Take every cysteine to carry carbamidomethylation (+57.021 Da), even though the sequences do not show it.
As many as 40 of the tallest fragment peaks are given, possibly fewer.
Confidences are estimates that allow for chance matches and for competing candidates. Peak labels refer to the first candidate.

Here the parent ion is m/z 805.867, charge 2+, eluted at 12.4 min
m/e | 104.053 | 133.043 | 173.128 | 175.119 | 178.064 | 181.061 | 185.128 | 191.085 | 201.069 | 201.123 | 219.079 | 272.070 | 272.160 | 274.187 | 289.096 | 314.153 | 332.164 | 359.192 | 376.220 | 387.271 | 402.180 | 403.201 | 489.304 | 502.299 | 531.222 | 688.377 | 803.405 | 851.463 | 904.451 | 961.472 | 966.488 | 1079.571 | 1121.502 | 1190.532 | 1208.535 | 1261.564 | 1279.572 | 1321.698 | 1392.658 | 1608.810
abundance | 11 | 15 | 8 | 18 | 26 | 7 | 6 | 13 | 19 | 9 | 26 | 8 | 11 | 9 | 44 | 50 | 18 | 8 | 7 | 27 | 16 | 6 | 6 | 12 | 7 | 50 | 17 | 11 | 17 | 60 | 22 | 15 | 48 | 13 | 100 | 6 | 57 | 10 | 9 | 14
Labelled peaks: 175.12 (y1 +R); 274.19 (y2 +V); 387.27 (y3 +I); 502.30 (y4 +D); 688.38 (y5 +W); 803.41 (y6 +D); 904.45 (y7 +T); 961.47 (y8 +G); 1121.50 (y9 +C); 1208.54 (y10 +S); 1279.57 (y11 +A); 1392.66 (y12 +L); 219.08 (b2 +MS); 332.16 (b3 +L); 403.20 (b4 +A); 1190.53 (y10-18); 1261.56 (y11-18); 201.07 (b2-18); 314.15 (b3-18); 191.09 (a2); 173.13 (internal-SL-28); 185.13 (internal-LA); 201.12 (internal-SL); 272.16 (internal-SLA); 359.19 (internal-SLAS); 104.05 (imm M); 133.04 (imm C(cam))
Rank 1: MSLASCGTDWDIVR (99%)
Chemical formula: C67H107N19O23S2 | Calculated mass: 1609.7229 Da | Bond coverage: 12 of 13 | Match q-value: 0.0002 | Residues the ladder does not order: M1-S2

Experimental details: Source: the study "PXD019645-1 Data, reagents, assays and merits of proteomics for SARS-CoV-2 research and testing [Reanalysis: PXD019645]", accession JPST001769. Enzyme: trypsin. MS instrument: Orbitrap Fusion Lumos.